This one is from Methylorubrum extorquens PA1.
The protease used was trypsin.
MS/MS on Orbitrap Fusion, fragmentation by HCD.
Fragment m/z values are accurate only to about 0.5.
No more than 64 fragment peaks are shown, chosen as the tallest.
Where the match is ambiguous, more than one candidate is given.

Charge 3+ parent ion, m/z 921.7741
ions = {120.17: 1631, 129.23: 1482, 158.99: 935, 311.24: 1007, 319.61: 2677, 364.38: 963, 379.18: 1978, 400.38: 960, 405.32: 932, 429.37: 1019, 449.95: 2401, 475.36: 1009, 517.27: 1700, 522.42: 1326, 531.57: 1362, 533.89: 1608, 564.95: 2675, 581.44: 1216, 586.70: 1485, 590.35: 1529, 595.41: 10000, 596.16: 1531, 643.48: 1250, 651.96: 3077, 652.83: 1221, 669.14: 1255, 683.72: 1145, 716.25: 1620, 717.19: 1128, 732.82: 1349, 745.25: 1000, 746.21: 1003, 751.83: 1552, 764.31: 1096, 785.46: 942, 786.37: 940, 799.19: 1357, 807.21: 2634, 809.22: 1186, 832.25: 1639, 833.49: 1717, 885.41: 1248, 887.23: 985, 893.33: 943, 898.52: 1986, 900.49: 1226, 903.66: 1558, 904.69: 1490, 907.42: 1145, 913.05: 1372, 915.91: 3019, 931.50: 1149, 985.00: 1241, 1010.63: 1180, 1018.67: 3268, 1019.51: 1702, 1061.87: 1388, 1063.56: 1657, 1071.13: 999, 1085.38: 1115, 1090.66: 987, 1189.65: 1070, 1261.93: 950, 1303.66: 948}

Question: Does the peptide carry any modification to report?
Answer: No.

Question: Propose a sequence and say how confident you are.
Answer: HFTHDFLYQLEWQDALEDGSLAK
P(correct): 0.99
Competing matches: none close

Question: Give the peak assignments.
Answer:
- 120.17: Imm-F
- 129.23: y1-H2O
- 158.99: Imm-W
- 400.38: y4-H2O
- 449.95: b7++
- 475.36: y5
- 531.57: b8++
- 590.35: y6
- 595.41: b9++
- 651.96: b10++
- 785.46: b6
- 898.52: b7
- 903.66: y9
- 915.91: parent-H2O+++
- 1018.67: y10
- 1019.51: y10 isotope
- 1063.56: y18++
- 1189.65: b9 or y20++

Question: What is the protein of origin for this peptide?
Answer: Sulfite reductase [NADPH] flavoprotein alpha-component (cysJ, A0A2N9ASB8), residues 487 to 509 (not unique: other genes encoding it, 1).

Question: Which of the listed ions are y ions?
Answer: y5, y6, y9, y10 and y18.